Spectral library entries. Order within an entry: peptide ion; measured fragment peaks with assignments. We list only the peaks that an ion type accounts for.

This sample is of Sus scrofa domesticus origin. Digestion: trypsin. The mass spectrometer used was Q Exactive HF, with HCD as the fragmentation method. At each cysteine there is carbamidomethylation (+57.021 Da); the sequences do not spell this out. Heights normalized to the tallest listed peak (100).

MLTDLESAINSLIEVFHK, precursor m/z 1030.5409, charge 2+
    110.0715/17 "immonium H"
    201.1237/15 "internal-SL"
    215.1392/18 "internal-LT"
    217.0827/16 "internal-TD"
    217.1373/100 "a2+"
    229.1189/17 "internal-DL"
    243.1348/19 "internal-LE"
    245.1322/71 "b2+"
    266.1593/16 "y2-H2O+"
    284.1717/51 "y2+"
    285.1358/33 "internal-FH"
    312.1559/17 "internal-LTD-H2O"
    330.1661/61 "internal-LTD"
    346.1797/28 "b3+"
    358.1598/12 "internal-DLE"
    431.2424/52 "y3+"
    443.1939/11 "b4-H2O+"
    459.2086/17 "internal-TDLE"
    461.2065/60 "b4+"
    530.3085/29 "y4+"
    546.2981/17 "a5+"
    574.2863/9 "b5+"
    659.3469/32 "y5+"
    772.4355/27 "y6+"
    790.3726/9 "b7+"
    972.5467/31 "y8+"
    1022.0246/11 "parent-NH3++"
    1068.5790/12 "y9-H2O+"
    1086.5984/71 "y9+"
    1199.6741/48 "y10+"
    1270.7146/28 "y11+"
    1340.7168/15 "y12-NH3+"
    1357.7449/55 "y12+"
    1486.7780/21 "y13+"
Est. probability: 0.99

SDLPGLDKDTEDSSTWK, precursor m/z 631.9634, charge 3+
    129.1023/83 "y1-H2O+"
    130.0868/42 "y1-NH3+"
    147.1129/60 "y1+"
    159.0920/76 "immonium W"
    175.0721/26 "a2+"
    203.0654/100 "b2+"
    268.1655/41 "internal-LPG"
    333.1909/38 "y2+"
    383.1926/60 "internal-DLPG"
    608.3045/65 "y5+"
    656.2863/21 "y11++"
    723.3314/39 "y6+"
    741.3404/37 "y13++"
    741.8439/46 "y13++ isotope"
    780.8589/28 "y14-H2O++"
    789.8662/82 "y14++"
    852.3713/19 "y7+"
    953.4185/25 "y8+"
    954.4253/29 "y8+ isotope"
    1068.4448/39 "y9+"
    1196.5436/19 "y10+"
    1311.5828/23 "y11+"
Est. probability: 0.99

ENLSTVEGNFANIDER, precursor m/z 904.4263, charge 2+
    120.0812/7 "immonium F"
    175.1190/29 "y1+"
    200.1393/10 "internal-NL-CO"
    226.0817/33 "b2-H2O+"
    228.1351/11 "internal-NL"
    244.0926/74 "b2+"
    304.1612/89 "y2+"
    339.1666/29 "b3-H2O+"
    343.1622/10 "internal-NID"
    357.1776/20 "b3+"
    419.1877/18 "y3+"
    426.1975/11 "b4-H2O+"
    509.2361/13 "y9-H2O++"
    532.2721/13 "y4+"
    646.3163/18 "y5+"
    717.3478/27 "y6+"
    864.4139/22 "y7+"
    978.4556/13 "y8+"
    1035.4854/100 "y9+"
    1146.5214/14 "y10-H2O+"
    1164.5256/92 "y10+"
    1263.6064/47 "y11+"
    1364.6455/30 "y12+"
    1451.6619/26 "y13+"
Est. probability: 0.99